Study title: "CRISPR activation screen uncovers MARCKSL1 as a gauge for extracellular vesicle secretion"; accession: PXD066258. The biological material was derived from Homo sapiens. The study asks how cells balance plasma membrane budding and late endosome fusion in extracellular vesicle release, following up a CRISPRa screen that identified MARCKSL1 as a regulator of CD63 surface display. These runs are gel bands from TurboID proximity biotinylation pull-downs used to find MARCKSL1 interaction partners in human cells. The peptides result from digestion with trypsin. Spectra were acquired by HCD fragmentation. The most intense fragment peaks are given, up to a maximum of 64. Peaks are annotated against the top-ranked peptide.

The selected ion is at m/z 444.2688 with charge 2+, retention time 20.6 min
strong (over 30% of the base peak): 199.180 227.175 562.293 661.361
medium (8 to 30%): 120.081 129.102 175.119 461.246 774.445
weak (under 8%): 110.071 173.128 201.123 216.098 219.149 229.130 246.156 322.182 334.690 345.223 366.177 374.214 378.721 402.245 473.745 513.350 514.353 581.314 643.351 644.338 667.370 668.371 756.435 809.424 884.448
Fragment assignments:
y(1)+	175.119
y(2)+	246.156
y(3)+	374.214
y(4)+	461.246
y(5)+	562.293
y(6)+	661.361
y(7)+	774.445
b(2)+	227.175
y(2)-NH3+	229.130
y(6)-H2O+	643.351
y(6)-NH3+	644.338
y(6)-H2O++	322.182
y(7)-H2O+	756.435
y(7)-H2O++	378.721
a(2)+	199.180
internal VT-CO	173.128
internal VT	201.123
internal SQ	216.098
Candidates, best first: {"LLVTSQAR": "very high"}
Molecular formula: C38H70N12O12
Calculated monoisotopic mass: 886.5236 Da
Explained intensity: 82%
Protein match: E3 ubiquitin-protein ligase UBR4 (UBR4, Q5T4S7)
Protein positions: 5062-5069
Species: Homo sapiens
Observed mass: 886.523 Da
Stretches of unproven order: none